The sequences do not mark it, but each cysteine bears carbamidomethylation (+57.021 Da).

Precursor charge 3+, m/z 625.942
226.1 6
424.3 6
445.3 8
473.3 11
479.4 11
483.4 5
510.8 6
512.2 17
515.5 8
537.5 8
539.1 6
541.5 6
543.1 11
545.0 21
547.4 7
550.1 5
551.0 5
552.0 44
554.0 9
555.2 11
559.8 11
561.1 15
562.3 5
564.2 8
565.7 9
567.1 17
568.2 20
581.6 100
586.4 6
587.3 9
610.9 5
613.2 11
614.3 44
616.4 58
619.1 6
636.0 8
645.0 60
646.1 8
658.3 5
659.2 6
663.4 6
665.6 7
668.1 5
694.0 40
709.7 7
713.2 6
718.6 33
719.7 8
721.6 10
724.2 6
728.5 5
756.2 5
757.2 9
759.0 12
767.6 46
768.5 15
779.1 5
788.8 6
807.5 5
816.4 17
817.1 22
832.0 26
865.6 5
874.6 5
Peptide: QDVFGEGS[+79.9663]EERKETGK, probability 0.65 or QDVFGEGSEERKET[+79.9663]GK, probability 0.30
From protein: Solute carrier family 38 member 10 (Slc38a10, Q5I012)
Residues: 880-895
Explained peaks under the best match: 718.6: y6, 694.0: y12^2+, 767.6: y13^2+, 817.1: y14^2+, 874.6: y15^2+, 547.4: b5, 515.5: b9^2+, 552.0: y10-H3PO4^2+, 616.4: y11-H3PO4^2+, 645.0: y12-H3PO4^2+, 226.1: b2-H2O, 473.3: b4-NH3, 659.2: b6-NH3, 816.4: b15-H3PO4^2+, 719.7: y6 M+1

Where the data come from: Origin (species): Mus musculus. Experimental condition: strain: JAWS II; extract: TiO2 phosphopeptide enrichment. The instrument was LTQ Orbitrap Elite. Fragment m/z values are accurate only to about 0.5.